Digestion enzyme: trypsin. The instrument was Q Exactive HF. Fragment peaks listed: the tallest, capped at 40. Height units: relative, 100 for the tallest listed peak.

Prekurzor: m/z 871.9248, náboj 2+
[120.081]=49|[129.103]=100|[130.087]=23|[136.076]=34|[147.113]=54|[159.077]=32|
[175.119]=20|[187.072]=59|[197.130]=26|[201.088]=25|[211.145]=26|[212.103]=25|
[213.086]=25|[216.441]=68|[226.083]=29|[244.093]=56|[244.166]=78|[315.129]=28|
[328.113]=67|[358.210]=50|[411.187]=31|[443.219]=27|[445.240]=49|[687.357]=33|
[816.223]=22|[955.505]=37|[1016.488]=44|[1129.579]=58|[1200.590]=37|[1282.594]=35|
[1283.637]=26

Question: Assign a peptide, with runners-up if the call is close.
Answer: {"DALNEALAEELESNPK": "99%"}

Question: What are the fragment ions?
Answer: 147.11 y1 | 244.17 y2 | 358.21 y3 | 445.24 y4 | 687.36 y6 | 1016.49 y9 | 1129.58 y10 | 187.07 b2 | 129.10 y1-18 | 130.09 y1-17 | 159.08 a2 | 201.09 EA internal | 212.10 NP internal | 226.08 NE-18 internal | 244.09 NE internal | 315.13 NEA internal

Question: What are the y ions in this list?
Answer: y1, y2, y3, y4, y6, y9 and y10.

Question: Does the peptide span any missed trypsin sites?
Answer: Missed sites: 0.

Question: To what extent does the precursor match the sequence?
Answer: Calc. m/z 871.9258, error -1.1 ppm.